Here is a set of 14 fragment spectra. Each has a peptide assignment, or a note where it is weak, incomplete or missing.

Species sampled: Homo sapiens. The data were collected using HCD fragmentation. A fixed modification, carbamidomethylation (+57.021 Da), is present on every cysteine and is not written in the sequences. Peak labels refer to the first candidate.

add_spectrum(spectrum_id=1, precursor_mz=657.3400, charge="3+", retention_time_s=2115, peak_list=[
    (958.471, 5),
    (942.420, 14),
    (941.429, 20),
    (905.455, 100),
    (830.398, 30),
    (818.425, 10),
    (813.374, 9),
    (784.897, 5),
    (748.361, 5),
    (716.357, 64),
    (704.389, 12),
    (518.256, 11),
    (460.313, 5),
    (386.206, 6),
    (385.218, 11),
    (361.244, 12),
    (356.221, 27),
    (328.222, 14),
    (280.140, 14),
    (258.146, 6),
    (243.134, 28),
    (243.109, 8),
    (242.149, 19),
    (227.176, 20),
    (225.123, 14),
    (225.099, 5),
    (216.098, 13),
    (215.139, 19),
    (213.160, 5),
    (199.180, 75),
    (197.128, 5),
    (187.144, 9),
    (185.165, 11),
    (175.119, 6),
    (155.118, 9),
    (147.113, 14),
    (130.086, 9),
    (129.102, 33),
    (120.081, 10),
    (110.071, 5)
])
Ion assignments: y6 at 716.357; y1-H2O at 129.102; y7 at 830.398; y8-NH3 at 941.429; internal-TII at 328.222; y1 at 147.113; y3-H2O at 385.218; y4 at 518.256; y1-NH3 at 130.086; y7-NH3 at 813.374; y3-NH3 at 386.206; y2-NH3 at 258.146
Peptide call: [+43.0058]-VIDGEKTIIQNPTDQQK
Chance of being right: 0.90
Mods: carbamylation on the N-terminus | Calculated monoisotopic mass: 1969.0116 Da | Protein: Proliferation-associated protein 2G4 (PA2G4, Q9UQ80)

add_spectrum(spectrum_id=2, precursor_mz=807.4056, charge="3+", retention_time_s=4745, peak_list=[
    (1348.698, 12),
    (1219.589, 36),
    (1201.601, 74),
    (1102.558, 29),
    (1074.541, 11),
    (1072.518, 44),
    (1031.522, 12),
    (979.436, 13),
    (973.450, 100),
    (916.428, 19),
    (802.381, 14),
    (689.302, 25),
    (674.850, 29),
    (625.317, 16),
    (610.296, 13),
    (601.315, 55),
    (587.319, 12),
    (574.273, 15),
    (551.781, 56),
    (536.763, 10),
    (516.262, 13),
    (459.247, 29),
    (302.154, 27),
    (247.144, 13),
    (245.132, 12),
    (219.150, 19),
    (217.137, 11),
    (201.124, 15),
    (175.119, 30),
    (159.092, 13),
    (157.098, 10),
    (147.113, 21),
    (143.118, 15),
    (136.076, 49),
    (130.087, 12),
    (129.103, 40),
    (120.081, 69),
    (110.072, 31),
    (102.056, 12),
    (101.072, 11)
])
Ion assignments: y8 at 973.450; imm. F at 120.081; b9++ at 551.781; b10++ at 601.315; imm. Y at 136.076; y9 at 1072.518; internal-VG-CO at 129.103; y10 at 1219.589; imm. H at 110.072; y1 at 175.119; b9 at 1102.558; b11++ at 674.850; y3 at 459.247; y5 at 689.302; y7 at 916.428; internal-VF-CO at 219.150; y4 at 574.273; y6 at 802.381; internal-VF at 247.144; y10++ at 610.296; b8++ at 516.262; imm. E at 102.056; b11 at 1348.698; b8 at 1031.522; internal-VG at 157.098; y9++ at 536.763
Peptide call: LKRPEDYEAVFVGNIDDHFR
Chance of being right: 0.99
Mods: none | Calculated monoisotopic mass: 2419.1921 Da | Protein: U3 small nucleolar RNA-associated protein 25 homolog (UTP25, Q68CQ4)

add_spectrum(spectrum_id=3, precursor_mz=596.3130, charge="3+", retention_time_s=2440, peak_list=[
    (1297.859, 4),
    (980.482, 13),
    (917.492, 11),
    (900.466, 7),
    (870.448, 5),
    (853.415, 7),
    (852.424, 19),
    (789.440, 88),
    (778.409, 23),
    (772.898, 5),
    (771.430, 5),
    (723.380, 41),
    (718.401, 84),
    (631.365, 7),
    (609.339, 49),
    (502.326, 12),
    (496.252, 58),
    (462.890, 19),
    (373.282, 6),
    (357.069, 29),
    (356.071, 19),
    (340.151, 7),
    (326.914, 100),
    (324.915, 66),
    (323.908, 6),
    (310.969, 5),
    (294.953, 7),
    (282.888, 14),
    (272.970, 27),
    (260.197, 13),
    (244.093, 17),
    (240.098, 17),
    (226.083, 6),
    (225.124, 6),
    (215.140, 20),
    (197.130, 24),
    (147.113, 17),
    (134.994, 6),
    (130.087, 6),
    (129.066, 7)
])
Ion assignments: y7 at 789.440; y6 at 718.401; b4-H2O at 496.252; b5-H2O at 609.339; b6-H2O at 723.380; a2 at 215.140; b7-H2O at 852.424; y1 at 147.113; internal-NE at 244.093; y2 at 260.197; b8-H2O at 980.482; y4 at 502.326; y8 at 917.492; b3-H2O at 340.151; y5 at 631.365; y8-NH3 at 900.466; b7-NH3 at 853.415; y1-NH3 at 130.087; b2-H2O at 225.124; internal-NE-H2O at 226.083; y3 at 373.282; y7-H2O at 771.430; y13++ at 772.898; b7 at 870.448
Peptide call: EIDRLNEQASEEILK
Chance of being right: 0.99
Mods: none | Calculated monoisotopic mass: 1785.9109 Da | Protein: Protein SET (SET, Q01105)

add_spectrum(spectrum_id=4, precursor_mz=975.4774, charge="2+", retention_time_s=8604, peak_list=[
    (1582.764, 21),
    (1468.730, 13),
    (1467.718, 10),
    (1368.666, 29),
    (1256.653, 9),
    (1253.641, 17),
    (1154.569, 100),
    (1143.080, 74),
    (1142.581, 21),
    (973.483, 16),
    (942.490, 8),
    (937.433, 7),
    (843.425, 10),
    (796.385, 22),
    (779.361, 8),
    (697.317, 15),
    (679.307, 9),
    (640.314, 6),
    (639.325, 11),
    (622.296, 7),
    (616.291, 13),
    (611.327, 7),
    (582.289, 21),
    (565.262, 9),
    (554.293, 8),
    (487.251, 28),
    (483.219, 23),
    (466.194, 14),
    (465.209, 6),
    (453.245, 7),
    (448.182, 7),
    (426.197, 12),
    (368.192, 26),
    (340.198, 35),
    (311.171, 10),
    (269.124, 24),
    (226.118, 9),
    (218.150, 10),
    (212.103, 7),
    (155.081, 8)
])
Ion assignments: y11 at 1154.569; a4 at 340.198; y13 at 1368.666; y5 at 487.251; b4 at 368.192; b3 at 269.124; b5 at 483.219; b8 at 796.385; y15 at 1582.764; b6 at 582.289; y12 at 1253.641; b7 at 697.317; b5-NH3 at 466.194; y6 at 616.291; y14 iso1 at 1468.730; internal-PNVD at 426.197; y8 at 843.425; y14 at 1467.718; y2 at 218.150; internal-PNV at 311.171; b6-NH3 at 565.262; b7-H2O at 679.307; b8-NH3 at 779.361; a6 at 554.293; y9 at 942.490; b2 at 155.081; internal-PN at 212.103; b5-H2O at 465.209
Peptide call: GPNVDVDVPDVNIEGPDAK
Chance of being right: 0.99
Mods: none | Calculated monoisotopic mass: 1948.9378 Da | Protein: Neuroblast differentiation-associated protein AHNAK (AHNAK, Q09666)

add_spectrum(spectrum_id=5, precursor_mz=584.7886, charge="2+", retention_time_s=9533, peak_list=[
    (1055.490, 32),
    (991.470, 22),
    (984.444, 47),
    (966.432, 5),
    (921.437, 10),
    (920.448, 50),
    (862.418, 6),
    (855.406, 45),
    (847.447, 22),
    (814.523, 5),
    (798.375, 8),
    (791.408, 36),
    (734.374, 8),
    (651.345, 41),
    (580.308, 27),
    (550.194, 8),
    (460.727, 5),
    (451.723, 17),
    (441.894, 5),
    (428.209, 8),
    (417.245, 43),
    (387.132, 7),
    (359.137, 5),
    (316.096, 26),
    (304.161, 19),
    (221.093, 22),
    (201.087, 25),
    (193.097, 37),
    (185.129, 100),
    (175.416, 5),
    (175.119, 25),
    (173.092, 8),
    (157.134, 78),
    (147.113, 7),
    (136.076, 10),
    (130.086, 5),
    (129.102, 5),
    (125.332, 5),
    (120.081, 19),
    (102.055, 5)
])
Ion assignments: b2 at 185.129; a2 at 157.134; y8-CH4SO at 920.448; y8 at 984.444; y7 at 855.406; y3 at 417.245; y5 at 651.345; y7-CH4SO at 791.408; y9 at 1055.490; y4 at 580.308; y1 at 175.119; internal-AE at 201.087; y2 at 304.161; imm. Y at 136.076; y7++ at 428.209; y6 at 798.375; internal-AE-CO at 173.092; y8-H2O at 966.432; imm. E at 102.055
Peptide call: IAEGM[+15.9949]AYIER
Chance of being right: 0.99
Mods: oxidation on M5 | Calculated monoisotopic mass: 1167.5594 Da

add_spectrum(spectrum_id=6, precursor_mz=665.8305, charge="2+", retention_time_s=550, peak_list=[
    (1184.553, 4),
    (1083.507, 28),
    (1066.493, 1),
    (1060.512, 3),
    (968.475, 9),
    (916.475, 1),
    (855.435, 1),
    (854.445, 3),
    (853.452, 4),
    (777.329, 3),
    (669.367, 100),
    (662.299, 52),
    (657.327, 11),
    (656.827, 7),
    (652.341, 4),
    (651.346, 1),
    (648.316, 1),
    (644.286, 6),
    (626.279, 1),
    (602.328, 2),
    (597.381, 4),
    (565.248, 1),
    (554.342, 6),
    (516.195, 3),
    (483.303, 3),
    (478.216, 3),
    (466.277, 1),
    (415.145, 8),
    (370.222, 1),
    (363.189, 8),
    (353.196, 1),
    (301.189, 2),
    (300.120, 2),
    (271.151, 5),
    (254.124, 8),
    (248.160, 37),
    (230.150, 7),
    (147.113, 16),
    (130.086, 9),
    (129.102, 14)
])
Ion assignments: b6 at 669.367; y6 at 662.299; y2 at 248.160; b10 at 1083.507; y1 at 147.113; y1-H2O at 129.102; prec-NH3++ at 657.327; b9 at 968.475; y1-NH3 at 130.086; y3 at 363.189; b2-NH3 at 254.124; internal-DPSD at 415.145; prec-H2O++ at 656.827; y2-H2O at 230.150; y6-H2O at 644.286; b5 at 554.342; b2 at 271.151; b11 at 1184.553; b8 at 853.452; b6-NH3 at 652.341; b4 at 483.303; internal-PSDDT at 516.195; y10 at 1060.512; y4 at 478.216; y7 at 777.329; internal-DPS at 300.120; b3-NH3 at 353.196; y5 at 565.248; b4-NH3 at 466.277; b3 at 370.222
Peptide call: NRVLADPSDDTK
Chance of being right: 0.99
Mods: none | Calculated monoisotopic mass: 1329.6525 Da

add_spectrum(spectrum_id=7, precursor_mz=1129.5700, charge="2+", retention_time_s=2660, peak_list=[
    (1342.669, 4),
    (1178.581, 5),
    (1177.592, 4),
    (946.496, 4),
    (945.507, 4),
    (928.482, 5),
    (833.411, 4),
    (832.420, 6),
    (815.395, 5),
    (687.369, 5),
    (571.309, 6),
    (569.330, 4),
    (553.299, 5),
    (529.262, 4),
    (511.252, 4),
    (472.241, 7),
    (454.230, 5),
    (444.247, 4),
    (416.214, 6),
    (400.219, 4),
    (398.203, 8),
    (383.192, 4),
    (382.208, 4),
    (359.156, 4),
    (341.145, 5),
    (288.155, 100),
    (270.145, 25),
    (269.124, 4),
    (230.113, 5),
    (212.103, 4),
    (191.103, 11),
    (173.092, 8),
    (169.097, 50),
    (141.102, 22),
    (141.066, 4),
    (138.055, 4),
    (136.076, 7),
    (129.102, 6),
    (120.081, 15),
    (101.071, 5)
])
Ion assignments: y3 at 288.155; internal-PA at 169.097; y3-H2O at 270.145; internal-PA-CO at 141.102; imm. F at 120.081; y2 at 191.103; y4-H2O at 398.203; y2-H2O at 173.092; b5 at 472.241; imm. Y at 136.076; b6 at 571.309; y4 at 416.214; b8 at 832.420; b6-H2O at 553.299; y7 at 687.369; b5-H2O at 454.230; b8-NH3 at 815.395; b3 at 230.113; a2 at 101.071; b11-NH3 at 1178.581; b9-NH3 at 928.482; b4-H2O at 341.145; internal-LGTQ at 400.219; internal-FLSY at 511.252; b4 at 359.156; b9 at 945.507; b3-H2O at 212.103; b12 at 1342.669; a5 at 444.247; b11-H2O at 1177.592
Peptide call: AGTELVNFLSYFVELGTQPAT with an M+1 precursor
Chance of being right: 0.90
Mods: none | Calculated monoisotopic mass: 2256.1314 Da | Protein: Apolipoprotein A-II (APOA2, P02652)

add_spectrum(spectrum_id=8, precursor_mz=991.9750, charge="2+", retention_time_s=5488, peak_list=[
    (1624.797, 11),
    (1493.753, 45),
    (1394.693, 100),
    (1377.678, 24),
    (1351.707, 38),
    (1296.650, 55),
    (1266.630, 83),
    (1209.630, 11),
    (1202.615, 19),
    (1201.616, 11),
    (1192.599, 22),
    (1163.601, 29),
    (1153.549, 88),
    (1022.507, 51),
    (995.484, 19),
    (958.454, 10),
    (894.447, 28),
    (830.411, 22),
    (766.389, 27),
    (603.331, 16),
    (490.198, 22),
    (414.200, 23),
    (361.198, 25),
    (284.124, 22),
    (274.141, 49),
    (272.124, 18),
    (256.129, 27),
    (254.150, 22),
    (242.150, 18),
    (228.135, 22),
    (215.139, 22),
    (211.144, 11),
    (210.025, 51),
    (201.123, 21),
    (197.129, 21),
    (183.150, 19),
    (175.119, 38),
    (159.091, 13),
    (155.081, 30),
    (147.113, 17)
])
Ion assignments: y10 at 1394.693; y8 at 1153.549; y9 at 1266.630; y7 at 1022.507; y11 at 1493.753; y1 at 175.119; y6 at 894.447; y5 at 766.389; y2 at 361.198; internal-VQ at 228.135; b8 at 830.411; b5 at 490.198; internal-QL at 242.150; b3 at 272.124; y4 at 603.331; imm. W at 159.091; y12 at 1624.797
Peptide call: VGDSMVQLMQQYEIWR
Chance of being right: 0.99
Mods: none | Calculated monoisotopic mass: 1981.9390 Da | Protein: Platelet-activating factor acetylhydrolase IB subunit alpha2 (PAFAH1B2, P68402)

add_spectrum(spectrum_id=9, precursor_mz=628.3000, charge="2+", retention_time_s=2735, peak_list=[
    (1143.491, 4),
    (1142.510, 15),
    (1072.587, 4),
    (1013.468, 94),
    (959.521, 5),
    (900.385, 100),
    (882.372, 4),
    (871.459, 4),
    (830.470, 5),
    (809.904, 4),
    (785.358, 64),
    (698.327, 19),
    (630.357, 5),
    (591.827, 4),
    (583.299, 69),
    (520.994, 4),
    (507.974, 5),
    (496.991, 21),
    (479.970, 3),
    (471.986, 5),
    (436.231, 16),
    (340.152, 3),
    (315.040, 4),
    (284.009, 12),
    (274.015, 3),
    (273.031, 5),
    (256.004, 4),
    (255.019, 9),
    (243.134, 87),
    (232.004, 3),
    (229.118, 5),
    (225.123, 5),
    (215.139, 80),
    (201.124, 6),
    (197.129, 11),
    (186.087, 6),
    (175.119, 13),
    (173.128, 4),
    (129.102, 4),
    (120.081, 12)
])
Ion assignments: y8 at 900.385; y9 at 1013.468; b2 at 243.134; a2 at 215.139; y5 at 583.299; y7 at 785.358; y6 at 698.327; y4 at 436.231; y10 at 1142.510; y1 at 175.119; imm. F at 120.081; internal-ID-CO at 201.124; b2-H2O at 225.123; internal-ID at 229.118; y8-H2O at 882.372
Peptide call: LEIDSDFGGFR
Chance of being right: 0.99
Mods: none | Calculated monoisotopic mass: 1254.5881 Da | Protein: Apoptosis-inducing factor 1, mitochondrial (AIFM1, O95831)

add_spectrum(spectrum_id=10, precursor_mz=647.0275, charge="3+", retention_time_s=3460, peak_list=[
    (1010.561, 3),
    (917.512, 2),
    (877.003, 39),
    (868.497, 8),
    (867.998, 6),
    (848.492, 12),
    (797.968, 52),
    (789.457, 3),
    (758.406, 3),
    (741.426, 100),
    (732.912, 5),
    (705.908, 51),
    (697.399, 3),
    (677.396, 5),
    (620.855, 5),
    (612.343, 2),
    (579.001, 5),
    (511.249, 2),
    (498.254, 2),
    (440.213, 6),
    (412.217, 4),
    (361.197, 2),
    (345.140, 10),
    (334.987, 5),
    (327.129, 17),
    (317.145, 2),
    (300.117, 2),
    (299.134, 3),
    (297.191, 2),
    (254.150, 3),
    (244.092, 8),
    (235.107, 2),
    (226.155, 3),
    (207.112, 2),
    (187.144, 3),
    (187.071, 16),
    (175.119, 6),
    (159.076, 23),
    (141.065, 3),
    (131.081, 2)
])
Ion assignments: y14++ at 741.426; y15++ at 797.968; y13++ at 705.908; y17++ at 877.003; a2 at 159.076; b4-H2O at 327.129; b2 at 187.071; y16++ at 848.492; b4 at 345.140; y17-NH3++ at 868.497; b3 at 244.092; b5-H2O at 440.213; y17-H2O++ at 867.998; y11++ at 620.855; y14-NH3++ at 732.912; y12++ at 677.396; y7 at 758.406; y15-NH3++ at 789.457; y13-NH3++ at 697.399; y9-NH3 at 1010.561; y11-NH3++ at 612.343
Peptide call: DAGTIAGLNVLRIIN[+0.9840]EPTA
Chance of being right: 0.80
Next best: DAGTIAGLN[+0.9840]VLRIINEPTA, 0.10
Protein: Heat shock cognate 71 kDa protein (HSPA8, P11142)

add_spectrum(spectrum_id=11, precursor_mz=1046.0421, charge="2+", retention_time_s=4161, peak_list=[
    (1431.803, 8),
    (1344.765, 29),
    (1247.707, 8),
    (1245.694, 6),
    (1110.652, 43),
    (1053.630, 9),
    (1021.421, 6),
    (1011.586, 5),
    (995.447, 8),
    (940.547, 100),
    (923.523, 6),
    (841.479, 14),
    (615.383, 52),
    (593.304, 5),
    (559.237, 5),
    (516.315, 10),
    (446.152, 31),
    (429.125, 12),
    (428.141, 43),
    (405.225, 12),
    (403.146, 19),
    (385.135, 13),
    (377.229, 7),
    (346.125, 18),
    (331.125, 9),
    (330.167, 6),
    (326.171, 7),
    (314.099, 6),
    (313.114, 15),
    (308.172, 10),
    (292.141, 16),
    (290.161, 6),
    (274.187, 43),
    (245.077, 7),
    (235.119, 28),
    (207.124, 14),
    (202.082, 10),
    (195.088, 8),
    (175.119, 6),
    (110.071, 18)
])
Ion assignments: y8 at 940.547; y5 at 615.383; y2 at 274.187; b4-H2O at 428.141; y10 at 1110.652; b4 at 446.152; y12 at 1344.765; internal-PH at 235.119; imm. H at 110.071; internal-TED at 346.125; internal-PHG at 292.141; b3-H2O at 313.114; internal-PH-CO at 207.124; internal-PHGI at 405.225; internal-HGI at 308.172; b2 at 202.082; y9 at 1053.630; b3 at 331.125; y11 at 1247.707; y13 at 1431.803; internal-HG at 195.088; internal-PLD at 326.171; internal-ED at 245.077; internal-DIT at 330.167; y8-NH3 at 923.523; b5 at 559.237
Peptide call: [+43.0058]-GTEDITSPHGIPLDLLDRV
Chance of being right: 0.99
Mods: carbamylation on the N-terminus | Calculated monoisotopic mass: 2090.0644 Da | Protein: RuvB-like 1 (RUVBL1, Q9Y265)

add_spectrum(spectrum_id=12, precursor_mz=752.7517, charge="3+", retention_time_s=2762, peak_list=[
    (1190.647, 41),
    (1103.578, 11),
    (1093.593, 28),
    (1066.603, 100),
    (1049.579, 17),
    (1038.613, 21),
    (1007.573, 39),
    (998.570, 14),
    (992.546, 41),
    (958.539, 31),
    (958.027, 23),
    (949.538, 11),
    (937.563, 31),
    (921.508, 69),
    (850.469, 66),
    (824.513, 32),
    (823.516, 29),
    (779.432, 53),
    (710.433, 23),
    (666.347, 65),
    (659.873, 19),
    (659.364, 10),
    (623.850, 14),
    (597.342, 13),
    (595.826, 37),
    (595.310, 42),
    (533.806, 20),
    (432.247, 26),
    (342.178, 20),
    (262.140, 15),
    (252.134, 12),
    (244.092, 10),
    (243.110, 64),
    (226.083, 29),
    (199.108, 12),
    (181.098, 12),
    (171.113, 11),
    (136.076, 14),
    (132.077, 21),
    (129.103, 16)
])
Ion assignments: y9 at 921.508; y8 at 850.469; y6 at 666.347; y7 at 779.432; y5 at 595.310; y10 at 992.546; y12 at 1190.647; y12++ at 595.826; internal-NE-H2O at 226.083; y11 at 1093.593; y4 at 432.247; b12-NH3++ at 659.873; y1-H2O at 129.103; y2 at 262.140; imm. Y at 136.076; internal-PT-H2O at 181.098; internal-PT at 199.108; internal-GL at 171.113; internal-NE at 244.092
Peptide call: LN[+0.9840]VLRIINEPTAAAIAYGLDK
Chance of being right: 0.60
Next best: LNVLRIIN[+0.9840]EPTAAAIAYGLDK, 0.20; LNVLRIINEPTAAAIAYGLDK with an M+1 precursor, 0.05

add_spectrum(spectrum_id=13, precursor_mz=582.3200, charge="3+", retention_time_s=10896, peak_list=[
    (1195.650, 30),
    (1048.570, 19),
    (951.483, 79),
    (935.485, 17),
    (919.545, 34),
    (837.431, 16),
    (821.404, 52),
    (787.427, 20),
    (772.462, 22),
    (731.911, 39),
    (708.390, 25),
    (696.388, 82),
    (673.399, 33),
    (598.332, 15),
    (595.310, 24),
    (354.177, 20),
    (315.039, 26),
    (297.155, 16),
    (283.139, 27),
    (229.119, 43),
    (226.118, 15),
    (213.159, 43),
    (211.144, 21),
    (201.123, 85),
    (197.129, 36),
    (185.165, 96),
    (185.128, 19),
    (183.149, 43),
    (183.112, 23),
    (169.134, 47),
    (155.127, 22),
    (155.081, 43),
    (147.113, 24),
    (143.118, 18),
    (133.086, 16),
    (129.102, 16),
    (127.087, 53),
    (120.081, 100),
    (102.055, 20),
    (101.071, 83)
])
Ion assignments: imm. F at 120.081; imm. Q at 101.071; y11++ at 696.388; a2 at 127.087; b2 at 155.081; y12++ at 731.911; y7 at 919.545; y5 at 673.399; y9 at 1195.650; b3 at 283.139; y1 at 147.113; y6 at 772.462; imm. E at 102.055; b4 at 354.177; y13-NH3++ at 787.427; y8 at 1048.570; y1-H2O at 129.102; internal-PQA at 297.155; y9++ at 598.332
Peptide call: GPQAPVFEFVEQLRK
Chance of being right: 0.99
Mods: none | Calculated monoisotopic mass: 1743.9308 Da | Protein: Fatty acid synthase (FASN, P49327)

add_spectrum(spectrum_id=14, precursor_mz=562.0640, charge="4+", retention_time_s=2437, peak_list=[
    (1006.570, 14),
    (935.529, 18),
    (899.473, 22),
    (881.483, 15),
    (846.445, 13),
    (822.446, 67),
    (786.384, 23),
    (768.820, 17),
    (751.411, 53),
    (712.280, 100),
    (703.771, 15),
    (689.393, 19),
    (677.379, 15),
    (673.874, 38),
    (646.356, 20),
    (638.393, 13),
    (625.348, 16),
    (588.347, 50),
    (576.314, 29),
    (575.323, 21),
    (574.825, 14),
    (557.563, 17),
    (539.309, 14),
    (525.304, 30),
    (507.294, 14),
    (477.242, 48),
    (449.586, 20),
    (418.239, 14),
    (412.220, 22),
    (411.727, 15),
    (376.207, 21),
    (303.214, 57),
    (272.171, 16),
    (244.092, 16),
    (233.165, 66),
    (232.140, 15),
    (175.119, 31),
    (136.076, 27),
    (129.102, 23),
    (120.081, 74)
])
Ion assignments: y7 at 822.446; y2 at 303.214; y6 at 751.411; y5 at 588.347; y13++ at 673.874; y1 at 175.119; internal-PTAAAI at 525.304; imm. Y at 136.076; internal-PTAAA at 412.220; b7 at 899.473; y6++ at 376.207; y13+++ at 449.586; y8 at 935.529; internal-NE at 244.092; y12++ at 625.348; y7++ at 411.727; y3 at 418.239; y9 at 1006.570; y10++ at 539.309; y11++ at 574.825
Peptide call: [+43.0058]-VMRIINEPTAAAIAYGLDKR
Chance of being right: 0.90
Mods: carbamylation on the N-terminus | Calculated monoisotopic mass: 2244.2049 Da | Protein: Endoplasmic reticulum chaperone BiP (HSPA5, P11021)